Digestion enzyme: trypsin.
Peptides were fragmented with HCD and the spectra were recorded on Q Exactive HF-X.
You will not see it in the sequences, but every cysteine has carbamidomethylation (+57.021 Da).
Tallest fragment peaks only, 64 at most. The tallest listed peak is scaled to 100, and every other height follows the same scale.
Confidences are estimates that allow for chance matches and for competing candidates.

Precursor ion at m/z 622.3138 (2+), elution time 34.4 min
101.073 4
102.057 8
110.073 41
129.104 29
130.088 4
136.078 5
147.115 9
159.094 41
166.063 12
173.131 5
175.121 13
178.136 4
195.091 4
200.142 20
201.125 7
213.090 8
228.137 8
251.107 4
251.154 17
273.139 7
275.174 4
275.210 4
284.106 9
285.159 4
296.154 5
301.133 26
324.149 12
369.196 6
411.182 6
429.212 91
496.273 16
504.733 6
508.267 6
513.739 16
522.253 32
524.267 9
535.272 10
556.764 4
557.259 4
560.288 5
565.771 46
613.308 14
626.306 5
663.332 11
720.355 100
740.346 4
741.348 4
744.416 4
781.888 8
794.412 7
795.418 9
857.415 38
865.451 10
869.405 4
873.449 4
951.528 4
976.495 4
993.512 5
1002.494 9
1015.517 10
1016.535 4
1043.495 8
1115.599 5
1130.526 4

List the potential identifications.
ISWHGQSCIR, probability 99%

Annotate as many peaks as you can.
175.121 y1; 535.272 y4; 663.332 y5; 720.355 y6; 857.415 y7; 429.212 y7^2; 1043.495 y8; 522.253 y8^2; 1130.526 y9; 565.771 y9^2; 201.125 b2; 524.267 b4; 513.739 y8-NH3^2; 556.764 y9-H2O^2; 557.259 y9-NH3^2; 369.196 b3-H2O; 173.131 a2; 496.273 a4; 613.308 p-H2O^2; 195.091 internal-HG; 296.154 internal-WH-CO; 324.149 internal-WH; 411.182 internal-SWH; 101.073 immonium Q; 110.073 immonium H; 159.094 immonium W